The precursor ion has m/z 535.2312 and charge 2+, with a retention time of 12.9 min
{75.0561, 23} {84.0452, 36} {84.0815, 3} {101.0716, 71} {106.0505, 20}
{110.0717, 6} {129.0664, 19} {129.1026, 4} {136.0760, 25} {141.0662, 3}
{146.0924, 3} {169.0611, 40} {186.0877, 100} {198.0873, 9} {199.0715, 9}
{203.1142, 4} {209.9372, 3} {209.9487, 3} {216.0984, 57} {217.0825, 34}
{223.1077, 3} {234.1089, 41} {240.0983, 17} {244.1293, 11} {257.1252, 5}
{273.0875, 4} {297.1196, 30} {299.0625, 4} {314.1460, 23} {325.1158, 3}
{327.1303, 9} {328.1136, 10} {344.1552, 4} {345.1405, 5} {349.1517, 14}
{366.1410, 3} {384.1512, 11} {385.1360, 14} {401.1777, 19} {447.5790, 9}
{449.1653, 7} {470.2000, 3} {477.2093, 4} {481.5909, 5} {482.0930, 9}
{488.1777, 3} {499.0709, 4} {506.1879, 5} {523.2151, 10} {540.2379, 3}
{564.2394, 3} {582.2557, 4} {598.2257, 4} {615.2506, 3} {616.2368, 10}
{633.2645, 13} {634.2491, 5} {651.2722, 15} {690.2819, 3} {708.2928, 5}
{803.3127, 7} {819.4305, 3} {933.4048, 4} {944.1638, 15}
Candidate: GQQSSYGQQS - confident, 99%
PTMs: none; Calculated monoisotopic mass: 1068.4472 Da; Error: +0.6 ppm; Taxon: Homo sapiens; Observed mass: 1068.448 Da
Peak identities:
{75.0561, 23} [unassigned] {84.0452, 36} [imm. Q-NH3] {84.0815, 3} [unassigned] {101.0716, 71} [imm. Q] {106.0505, 20} [y1]
{110.0717, 6} [unassigned] {129.0664, 19} [unassigned] {129.1026, 4} [unassigned] {136.0760, 25} [imm. Y] {141.0662, 3} [unassigned]
{146.0924, 3} [unassigned] {169.0611, 40} [b2-NH3] {186.0877, 100} [b2] {198.0873, 9} [unassigned] {199.0715, 9} [unassigned]
{203.1142, 4} [unassigned] {209.9372, 3} [unassigned] {209.9487, 3} [unassigned] {216.0984, 57} [y2-H2O] {217.0825, 34} [y2-NH3]
{223.1077, 3} [unassigned] {234.1089, 41} [y2] {240.0983, 17} [unassigned] {244.1293, 11} [unassigned] {257.1252, 5} [int. QQ]
{273.0875, 4} [unassigned] {297.1196, 30} [b3-NH3] {299.0625, 4} [unassigned] {314.1460, 23} [b3] {325.1158, 3} [unassigned]
{327.1303, 9} [unassigned] {328.1136, 10} [unassigned] {344.1552, 4} [y3-H2O] {345.1405, 5} [y3-NH3] {349.1517, 14} [int. YGQ]
{366.1410, 3} [unassigned] {384.1512, 11} [b4-NH3] {385.1360, 14} [unassigned] {401.1777, 19} [b4] {447.5790, 9} [unassigned]
{449.1653, 7} [unassigned] {470.2000, 3} [b5-H2O] {477.2093, 4} [int. YGQQ] {481.5909, 5} [unassigned] {482.0930, 9} [unassigned]
{488.1777, 3} [unassigned] {499.0709, 4} [unassigned] {506.1879, 5} [unassigned] {523.2151, 10} [unassigned] {540.2379, 3} [unassigned]
{564.2394, 3} [y5-H2O] {582.2557, 4} [y5] {598.2257, 4} [unassigned] {615.2506, 3} [unassigned] {616.2368, 10} [unassigned]
{633.2645, 13} [b6-H2O] {634.2491, 5} [b6-NH3] {651.2722, 15} [b6] {690.2819, 3} [b7-H2O] {708.2928, 5} [b7]
{803.3127, 7} [unassigned] {819.4305, 3} [unassigned] {933.4048, 4} [unassigned] {944.1638, 15} [unassigned]

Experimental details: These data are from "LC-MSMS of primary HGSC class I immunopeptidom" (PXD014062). This sample is of Homo sapiens origin. The analysis was done without digesting the sample with a protease. The experiment used Q Exactive HF as its mass spectrometer.